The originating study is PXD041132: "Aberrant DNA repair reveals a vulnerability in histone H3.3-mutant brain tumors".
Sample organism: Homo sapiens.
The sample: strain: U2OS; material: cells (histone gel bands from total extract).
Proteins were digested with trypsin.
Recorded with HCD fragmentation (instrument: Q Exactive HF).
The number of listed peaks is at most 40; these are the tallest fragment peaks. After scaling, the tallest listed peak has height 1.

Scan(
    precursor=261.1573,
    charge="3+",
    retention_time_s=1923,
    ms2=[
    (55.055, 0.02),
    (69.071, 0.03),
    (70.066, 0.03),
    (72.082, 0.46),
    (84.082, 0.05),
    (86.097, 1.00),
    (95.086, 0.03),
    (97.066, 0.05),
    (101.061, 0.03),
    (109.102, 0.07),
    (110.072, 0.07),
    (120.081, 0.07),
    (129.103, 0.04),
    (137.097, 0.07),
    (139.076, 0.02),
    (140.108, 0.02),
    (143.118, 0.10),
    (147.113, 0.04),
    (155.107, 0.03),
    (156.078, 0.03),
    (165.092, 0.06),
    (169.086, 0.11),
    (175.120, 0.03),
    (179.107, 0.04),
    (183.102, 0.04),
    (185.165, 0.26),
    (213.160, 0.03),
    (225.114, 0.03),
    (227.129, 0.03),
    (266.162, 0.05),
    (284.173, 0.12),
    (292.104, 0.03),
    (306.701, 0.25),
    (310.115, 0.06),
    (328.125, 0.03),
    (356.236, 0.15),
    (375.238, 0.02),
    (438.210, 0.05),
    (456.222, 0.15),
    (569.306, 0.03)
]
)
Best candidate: LVIGDHK
Est. probability: 0.98
Other candidates: none
PTMs: none
Elemental formula: C35H60N10O10
Calculated mass: 780.4494 Da
Explained intensity: 63%
Cleavages seen: 4 of 6
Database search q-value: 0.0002
Protein: Small acidic protein (SMAP, O00193)
Location: 56-62
Precursor neutral mass: 780.450 Da
Peak labels: 72.08 -> V immonium; 84.08 -> K-17 immonium; 86.10 -> L/I immonium; 110.07 -> H immonium; 129.10 -> y1-18; 147.11 -> y1; 185.17 -> a2; 213.16 -> b2; 266.16 -> y2-18; 284.17 -> y2; 310.12 -> internal GDH; 438.21 -> y4-18; 456.22 -> y4; 569.31 -> y5